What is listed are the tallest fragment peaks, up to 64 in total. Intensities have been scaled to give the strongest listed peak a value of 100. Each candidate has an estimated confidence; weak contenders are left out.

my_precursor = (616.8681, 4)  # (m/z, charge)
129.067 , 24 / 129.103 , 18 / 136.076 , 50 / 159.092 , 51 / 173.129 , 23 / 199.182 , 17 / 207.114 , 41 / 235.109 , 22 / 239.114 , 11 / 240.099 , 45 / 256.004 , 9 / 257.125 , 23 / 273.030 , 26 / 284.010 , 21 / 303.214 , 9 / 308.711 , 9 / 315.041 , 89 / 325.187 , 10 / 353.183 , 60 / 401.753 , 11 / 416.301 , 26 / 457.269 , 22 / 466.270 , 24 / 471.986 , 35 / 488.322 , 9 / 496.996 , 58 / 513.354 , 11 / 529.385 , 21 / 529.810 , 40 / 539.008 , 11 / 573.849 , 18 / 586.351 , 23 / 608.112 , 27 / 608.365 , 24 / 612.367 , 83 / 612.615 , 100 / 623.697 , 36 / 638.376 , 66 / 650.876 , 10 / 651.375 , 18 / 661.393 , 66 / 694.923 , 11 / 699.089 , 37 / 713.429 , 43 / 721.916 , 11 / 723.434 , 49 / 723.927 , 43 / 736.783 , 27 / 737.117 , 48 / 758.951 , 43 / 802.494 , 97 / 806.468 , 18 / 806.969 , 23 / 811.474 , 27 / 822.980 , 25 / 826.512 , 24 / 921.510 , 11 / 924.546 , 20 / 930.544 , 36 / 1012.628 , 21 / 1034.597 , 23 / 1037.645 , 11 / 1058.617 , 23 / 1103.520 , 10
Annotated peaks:
ion	m/z
precursor-NH3^4	612.615
y6	802.494
precursor-H2O^4	612.367
b11-H2O^2	638.376
y17^3	661.393
b3-NH3	353.183
imm W	159.092
b13-H2O^2	723.434
y19^3 isotope	737.117
b2-NH3	240.099
b14-H2O^2	758.951
b13-NH3^2	723.927
y9^2	529.810
y18^3	699.089
y16^3	623.697
y7	930.544
y19^3	736.783
y3	416.301
b15-H2O^2	822.980
GA internal	129.067
b4-NH3	466.270
y9	1058.617
b9-NH3	1034.597
b2	257.125
y10^2	586.351
y7-NH3^2	457.269
y4	529.385
y1-H2O	129.103
b10-H2O^2	573.849
b12-H2O^2	694.923
y6^2	401.753
b8-NH3	921.510
b2-H2O	239.114
y11^2	650.876
y5^2	308.711
y2	303.214
Hits:
* QQLILARDILEIGAQWSILRK - almost certain, 99%
Theoretical neutral mass: 2463.4326 Da; Precursor error: +4.3 ppm; Explained intensity: 64%; From protein: 26S proteasome non-ATPase regulatory subunit 8 (PSMD8, P48556); Location: 139-159; Organism: Homo sapiens; Order taken from the database: A6-L10, G13-A14, R20-K21

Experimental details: The sample is from Homo sapiens. Digestion was done with trypsin. Fragmentation mode: HCD.